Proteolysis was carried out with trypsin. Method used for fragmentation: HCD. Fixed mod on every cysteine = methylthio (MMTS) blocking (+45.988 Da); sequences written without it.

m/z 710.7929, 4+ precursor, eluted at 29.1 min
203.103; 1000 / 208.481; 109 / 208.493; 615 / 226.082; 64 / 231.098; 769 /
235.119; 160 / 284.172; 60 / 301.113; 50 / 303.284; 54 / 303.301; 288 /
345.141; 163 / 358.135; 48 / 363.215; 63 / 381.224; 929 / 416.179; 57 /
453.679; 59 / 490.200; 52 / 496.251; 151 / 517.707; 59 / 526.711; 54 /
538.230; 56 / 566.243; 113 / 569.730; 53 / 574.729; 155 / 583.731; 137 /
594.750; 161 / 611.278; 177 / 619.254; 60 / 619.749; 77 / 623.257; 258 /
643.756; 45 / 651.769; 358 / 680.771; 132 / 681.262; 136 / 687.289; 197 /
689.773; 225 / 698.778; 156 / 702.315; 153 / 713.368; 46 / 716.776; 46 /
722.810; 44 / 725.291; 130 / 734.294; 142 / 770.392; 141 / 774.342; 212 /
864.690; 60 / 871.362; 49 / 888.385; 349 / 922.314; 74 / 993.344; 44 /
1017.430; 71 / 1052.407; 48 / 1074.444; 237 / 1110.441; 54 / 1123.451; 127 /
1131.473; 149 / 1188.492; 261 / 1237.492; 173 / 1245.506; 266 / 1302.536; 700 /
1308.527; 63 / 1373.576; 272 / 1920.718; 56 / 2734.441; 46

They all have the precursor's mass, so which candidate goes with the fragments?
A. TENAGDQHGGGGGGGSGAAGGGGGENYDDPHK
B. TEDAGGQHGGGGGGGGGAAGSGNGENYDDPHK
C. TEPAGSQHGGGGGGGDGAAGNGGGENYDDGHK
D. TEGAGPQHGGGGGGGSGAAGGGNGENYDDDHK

Result: A, TENAGDQHGGGGGGGSGAAGGGGGENYDDPHK. b and y ions matched to peaks: 25 for A, 14 for B, 4 for C and 4 for D.

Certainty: 0.99
Labelled peaks: y2 284.172 | y3 381.224 | y4 496.251 | y5 611.278 | y6 774.342 | y7 888.385 | y8 1017.430 | y9 1074.444 | y10 1131.473 | y10²⁺ 566.243 | y11 1188.492 | y11²⁺ 594.750 | y12 1245.506 | y12²⁺ 623.257 | y13 1302.536 | y13²⁺ 651.769 | y14 1373.576 | y14²⁺ 687.289 | y15²⁺ 722.810 | b2 231.098 | b3 345.141 | b4 416.179 | b13²⁺ 569.730 | b17²⁺ 698.778 | b18²⁺ 734.294 | y3-H2O 363.215 | y7-NH3 871.362 | b17-H2O²⁺ 689.773 | b18-H2O²⁺ 725.291 | a2 203.103 | int(PH) 235.119 | int(GDQ) 301.113 | int(NAGD) 358.135